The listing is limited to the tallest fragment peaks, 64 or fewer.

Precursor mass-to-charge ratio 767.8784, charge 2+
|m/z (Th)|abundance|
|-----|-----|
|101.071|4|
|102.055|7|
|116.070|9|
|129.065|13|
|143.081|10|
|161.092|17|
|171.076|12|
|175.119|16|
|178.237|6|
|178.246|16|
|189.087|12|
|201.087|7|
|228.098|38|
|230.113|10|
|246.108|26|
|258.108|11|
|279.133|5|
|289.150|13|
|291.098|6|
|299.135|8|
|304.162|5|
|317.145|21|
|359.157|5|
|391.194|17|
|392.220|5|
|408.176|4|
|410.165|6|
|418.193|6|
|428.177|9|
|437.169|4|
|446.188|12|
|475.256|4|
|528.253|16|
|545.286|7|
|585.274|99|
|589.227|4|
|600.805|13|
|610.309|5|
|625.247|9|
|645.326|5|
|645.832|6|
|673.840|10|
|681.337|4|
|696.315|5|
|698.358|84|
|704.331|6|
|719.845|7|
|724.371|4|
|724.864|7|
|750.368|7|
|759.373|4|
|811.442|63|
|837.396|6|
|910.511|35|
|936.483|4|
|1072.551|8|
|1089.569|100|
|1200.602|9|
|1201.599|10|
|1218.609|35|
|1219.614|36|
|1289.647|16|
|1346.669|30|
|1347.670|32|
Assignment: not identified

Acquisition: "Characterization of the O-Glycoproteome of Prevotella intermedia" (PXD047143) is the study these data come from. Sampled organism(s): Prevotella intermedia ATCC 25611 = DSM 20706. Sample details: strain: ATCC 25611. Peptides were produced with trypsin as the protease. Spectra were acquired by HCD fragmentation; the instrument was Orbitrap Fusion Lumos.